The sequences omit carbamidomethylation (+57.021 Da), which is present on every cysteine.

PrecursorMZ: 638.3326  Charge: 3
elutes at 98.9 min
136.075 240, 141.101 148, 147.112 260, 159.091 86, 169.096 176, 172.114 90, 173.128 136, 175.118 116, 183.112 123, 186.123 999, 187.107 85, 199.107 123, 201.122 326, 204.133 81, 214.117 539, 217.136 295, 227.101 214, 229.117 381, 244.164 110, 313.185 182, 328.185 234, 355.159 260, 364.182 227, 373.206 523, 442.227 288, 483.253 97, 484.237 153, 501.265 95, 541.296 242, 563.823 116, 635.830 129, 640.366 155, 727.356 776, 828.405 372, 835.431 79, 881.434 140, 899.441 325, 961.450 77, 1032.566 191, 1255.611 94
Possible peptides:
- NVVEVVSSSLATPEQPEK (very high, 99%)
Modified residues: none | Formula: C82H137N21O31 | Mass error: -1.5 ppm | Intensity explained: 79% | Bonds covered: 11 of 17 | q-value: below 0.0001 | From protein: Ubiquitin carboxyl-terminal hydrolase (USP10, A0A671XR58) | Organism: Sparus aurata | Neutral mass: 1911.976 Da | Stretches of unproven order: N1-V2, S7-L10, P13-E14, P16-E17
Peak labels:
136.075 240 none, 141.101 148 none, 147.112 260 y1, 159.091 86 none, 169.096 176 none, 172.114 90 none, 173.128 136 SL-CO internal, 175.118 116 none, 183.112 123 SL-H2O internal, 186.123 999 a2, 187.107 85 y3 2+, 199.107 123 TP internal, 201.122 326 SL internal, 204.133 81 none, 214.117 539 b2, 217.136 295 none, 227.101 214 PE internal, 229.117 381 VE internal, 244.164 110 none, 313.185 182 b3, 328.185 234 VVE internal, 355.159 260 PEQ internal, 364.182 227 y6 2+, 373.206 523 y3, 442.227 288 b4, 483.253 97 y4-H2O, 484.237 153 y4-NH3, 501.265 95 y4, 541.296 242 b5, 563.823 116 none, 635.830 129 none, 640.366 155 b6, 727.356 776 y6, 828.405 372 y7, 835.431 79 none, 881.434 140 y8-H2O, 899.441 325 y8, 961.450 77 none, 1032.566 191 none, 1255.611 94 y12-H2O

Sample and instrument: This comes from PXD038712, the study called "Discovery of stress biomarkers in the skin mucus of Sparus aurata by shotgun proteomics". In terms of species, the sample is from Sparus aurata. Experimental condition: material: skin mucus; treatment: hypoxia. Proteins were subjected to digestion with trypsin. MS instrument: Q Exactive.